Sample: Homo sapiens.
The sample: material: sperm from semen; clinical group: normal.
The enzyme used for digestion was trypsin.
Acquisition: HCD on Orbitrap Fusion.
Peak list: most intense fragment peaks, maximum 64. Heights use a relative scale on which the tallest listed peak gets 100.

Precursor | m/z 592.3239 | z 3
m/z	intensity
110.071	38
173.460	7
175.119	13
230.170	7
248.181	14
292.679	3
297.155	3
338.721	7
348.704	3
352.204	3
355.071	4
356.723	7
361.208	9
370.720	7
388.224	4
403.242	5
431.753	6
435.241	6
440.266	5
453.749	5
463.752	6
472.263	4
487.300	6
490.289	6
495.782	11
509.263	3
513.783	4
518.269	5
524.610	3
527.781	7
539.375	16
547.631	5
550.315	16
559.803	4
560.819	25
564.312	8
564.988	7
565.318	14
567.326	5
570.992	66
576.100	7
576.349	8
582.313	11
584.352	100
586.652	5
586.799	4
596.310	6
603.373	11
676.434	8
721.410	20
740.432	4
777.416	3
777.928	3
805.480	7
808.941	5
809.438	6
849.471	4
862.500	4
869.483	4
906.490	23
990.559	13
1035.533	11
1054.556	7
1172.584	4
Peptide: (tmt)-M(ox)LLHEGQHPAQLR
Estimated probability: 99%
PTMs: a TMT 6/10/11-plex tag on the N-terminus and oxidation on M1
Elemental formula: C74[13C]4H128N23[15N]O21S
Monoisotopic mass: 1773.9511 Da
Mass error: -0.7 ppm
Explained intensity: 68%
Bond coverage: 9 of 12
From protein: Pyrroline-5-carboxylate reductase 3 (PYCR3, Q53H96)
Position in protein: 219-231
Species: Homo sapiens
Precursor neutral mass: 1773.950 Da
Residues the ladder does not order: M1-L2, A10-L12
Peak annotations: 110.07 [H immonium] | 175.12 [y1] | 230.17 [tag ion] | 292.68 [y5^2] | 297.16 [int PAQ] | 361.21 [y6^2] | 370.72 [b4^2] | 435.24 [b5^2] | 453.75 [y8^2] | 463.75 [b6^2] | 487.30 [y4] | 490.29 [b2] | 509.26 [y9-18^2] | 518.27 [y9^2] | 527.78 [b7^2] | 539.38 [b3-64] | 567.33 [y5-17] | 570.99 [precursor-64^3] | 584.35 [y5] | 586.65 [precursor-17^3] | 586.80 [y10^2] | 596.31 [b8^2] | 603.37 [b3] | 676.43 [b4-64] | 721.41 [y6] | 740.43 [b4] | 805.48 [b5-64] | 849.47 [y7] | 862.50 [b6-64] | 869.48 [b5] | 906.49 [y8] | 990.56 [b7-64] | 1035.53 [y9] | 1054.56 [b7] | 1172.58 [y10]